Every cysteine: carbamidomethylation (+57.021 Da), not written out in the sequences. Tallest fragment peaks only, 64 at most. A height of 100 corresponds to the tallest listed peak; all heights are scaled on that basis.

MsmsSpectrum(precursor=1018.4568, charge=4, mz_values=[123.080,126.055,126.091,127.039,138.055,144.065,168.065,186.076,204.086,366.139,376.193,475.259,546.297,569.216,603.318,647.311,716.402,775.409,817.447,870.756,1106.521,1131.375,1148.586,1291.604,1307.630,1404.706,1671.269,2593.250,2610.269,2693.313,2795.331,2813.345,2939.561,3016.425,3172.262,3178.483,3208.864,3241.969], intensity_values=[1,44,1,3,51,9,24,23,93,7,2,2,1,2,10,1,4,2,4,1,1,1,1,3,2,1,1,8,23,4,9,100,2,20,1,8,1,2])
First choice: KCSLTGKWTNDLGSN(+1460.53)MTIGAVNSR (very likely, 90%)
Molecular formula: C164H272N38O77S2 | Calculated monoisotopic mass: 4069.7978 Da | Mass error: +0.1 ppm | Bond coverage: 9 of 23 | Species: Gallus gallus | Precursor neutral mass: 4069.798 Da | Order not shown by the fragments: K1-G6, W8-D11, L12-M16, N22-R24
Peak labels:
138.055 ox HexNAc fragment
144.065 ox HexNAc fragment
168.065 ox HexNAc-2H2O
186.076 ox HexNAc-H2O
204.086 ox HexNAc
366.139 ox HexHexNAc
376.193 y3
475.259 y4
546.297 y5
603.318 y6
647.311 b6
716.402 y7
775.409 b7
817.447 y8
870.756 Y0^3
1291.604 b11
2610.269 Y0
2813.345 Y1
3016.425 Y2
3178.483 Y3

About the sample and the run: Taxon: Homo sapiens. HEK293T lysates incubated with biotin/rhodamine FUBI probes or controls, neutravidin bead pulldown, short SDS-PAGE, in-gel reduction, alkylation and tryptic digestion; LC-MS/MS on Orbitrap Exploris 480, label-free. Conditions of this sample: strain: HEK293T; material: cell lysate pulldown; extract: neutravidin affinity pulldown. Proteolytic enzyme: trypsin. For these measurements the instrument was Orbitrap Exploris 480. Fragments with a clear isotope pattern were recalculated as singly charged ions.